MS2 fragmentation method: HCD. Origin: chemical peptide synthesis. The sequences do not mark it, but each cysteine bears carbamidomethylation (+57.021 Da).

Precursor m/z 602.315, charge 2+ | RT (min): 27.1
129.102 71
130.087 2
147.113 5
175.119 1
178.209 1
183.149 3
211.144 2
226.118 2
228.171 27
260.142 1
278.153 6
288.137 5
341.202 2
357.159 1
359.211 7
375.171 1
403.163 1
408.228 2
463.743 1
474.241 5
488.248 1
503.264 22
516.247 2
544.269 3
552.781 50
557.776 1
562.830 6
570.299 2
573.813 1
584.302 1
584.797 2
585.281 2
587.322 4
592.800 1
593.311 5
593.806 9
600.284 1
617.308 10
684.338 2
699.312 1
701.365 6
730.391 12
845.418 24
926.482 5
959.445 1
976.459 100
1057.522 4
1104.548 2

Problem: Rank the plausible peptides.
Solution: VKMDLNPQMK (confidence 99%)

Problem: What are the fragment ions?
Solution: 147.113 is y1, 278.153 is y2, 503.264 is y4, 617.308 is y5, 730.391 is y6, 845.418 is y7, 976.459 is y8, 1104.548 is y9, 552.781 is y9++, 228.171 is b2, 359.211 is b3, 474.241 is b4, 587.322 is b5, 701.365 is b6, 926.482 is b8, 463.743 is b8++, 1057.522 is b9, 129.102 is y1-H2O, 130.087 is y1-NH3, 260.142 is y2-H2O, 600.284 is y5-NH3, 544.269 is y9-NH3++, 211.144 is b2-NH3, 341.202 is b3-H2O, 570.299 is b5-NH3, 684.338 is b6-NH3, 593.311 is prec-H2O++, 593.806 is prec-NH3++, 226.118 is int PQ, 357.159 is int PQM, 375.171 is int KMD